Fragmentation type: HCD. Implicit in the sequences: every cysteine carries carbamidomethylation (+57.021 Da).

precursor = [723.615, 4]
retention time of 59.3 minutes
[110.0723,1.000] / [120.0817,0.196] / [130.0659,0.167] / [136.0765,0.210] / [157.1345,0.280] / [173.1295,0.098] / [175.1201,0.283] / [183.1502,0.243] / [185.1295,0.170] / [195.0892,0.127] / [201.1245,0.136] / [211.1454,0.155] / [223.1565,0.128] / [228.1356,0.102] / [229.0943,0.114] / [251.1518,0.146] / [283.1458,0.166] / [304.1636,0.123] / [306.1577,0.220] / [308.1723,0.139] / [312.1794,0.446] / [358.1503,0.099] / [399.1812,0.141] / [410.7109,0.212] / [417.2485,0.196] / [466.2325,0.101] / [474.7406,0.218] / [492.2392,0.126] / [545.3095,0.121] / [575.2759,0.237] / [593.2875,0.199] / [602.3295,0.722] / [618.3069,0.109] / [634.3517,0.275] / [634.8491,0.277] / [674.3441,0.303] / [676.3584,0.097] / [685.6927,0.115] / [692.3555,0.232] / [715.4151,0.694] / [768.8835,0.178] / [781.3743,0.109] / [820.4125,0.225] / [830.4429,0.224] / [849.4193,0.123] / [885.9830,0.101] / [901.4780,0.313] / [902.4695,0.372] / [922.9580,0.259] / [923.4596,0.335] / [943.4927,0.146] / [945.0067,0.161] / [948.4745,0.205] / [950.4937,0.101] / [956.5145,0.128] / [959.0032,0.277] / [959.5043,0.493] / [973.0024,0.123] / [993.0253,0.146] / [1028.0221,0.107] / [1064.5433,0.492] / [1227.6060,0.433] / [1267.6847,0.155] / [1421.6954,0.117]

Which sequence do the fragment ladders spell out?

Given a precursor m/z of 723.615 and a charge of 4+, the neutral mass equals 2890.431 Da.

Take water plus a proton (19.018) as the start and read the y series from the C-terminus:
y1 175.1201: +156.1023 = R
y2 304.1636: +129.0435 = E
y3 417.2485: +113.0849 = L/I
y4 545.3095: +128.0610 = Q
y5 602.3295: +57.0200 = G
y6 715.4151: +113.0856 = L/I
y7 830.4429: +115.0278 = D
y8 901.4780: +71.0351 = A
y9 1064.5433: +163.0653 = Y
y10 1227.6060: +163.0627 = Y
y12 1421.6954: +194.0894 = maybe G + H, or P + P; order not shown
Subtracting the last y ion from MH+: 1469.74 = residues not identified by this step

Series: b; read from: N-terminus; start: a proton (1.007):
b? 306.1577: +305.1504 = residues not identified by this step
b? 492.2392: +186.0815 = W
b? 593.2875: +101.0483 = T
b? 692.3555: +99.0680 = V
b? 820.4125: +128.0570 = Q
b? 948.4745: +128.0620 = Q

From b 948.4745, y 1421.6954 and the neutral mass: 522.28 = residues not identified by this step

Sequence with mass gaps: <gap 305.1504>WTVQQ<gap 522.28><gap 194.0894>YYADLGQLER. I and L are not distinguished.

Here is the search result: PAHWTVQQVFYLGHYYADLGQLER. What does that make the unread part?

305.1504 Da is PAH, whose residues add up to 305.149.
522.28 Da is VFYL, whose residues add up to 522.284.
194.0894 Da is GH, whose residues add up to 194.080.
The peptide's calculated mass is 2890.419 Da.

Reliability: high, 99%
Annotated peaks: 175.1201 is y1, 304.1636 is y2, 417.2485 is y3, 545.3095 is y4, 602.3295 is y5, 715.4151 is y6, 830.4429 is y7, 901.4780 is y8, 1064.5433 is y9, 1227.6060 is y10, 1421.6954 is y12, 849.4193 is y14(2+), 922.9580 is y15(2+), 306.1577 is b3, 492.2392 is b4, 593.2875 is b5, 692.3555 is b6, 820.4125 is b7, 410.7109 is b7(2+), 948.4745 is b8, 474.7406 is b8(2+), 575.2759 is b5-18, 674.3441 is b6-18, 466.2325 is b8-17(2+), 173.1295 is int. TV-28, 195.0892 is int. GH, 201.1245 is int. TV, 228.1356 is int. VQ, 308.1723 is int. LGH, 358.1503 is int. GHY, 110.0723 is imm. H, 120.0817 is imm. F, 136.0765 is imm. Y, 923.4596 is y15(2+) isotope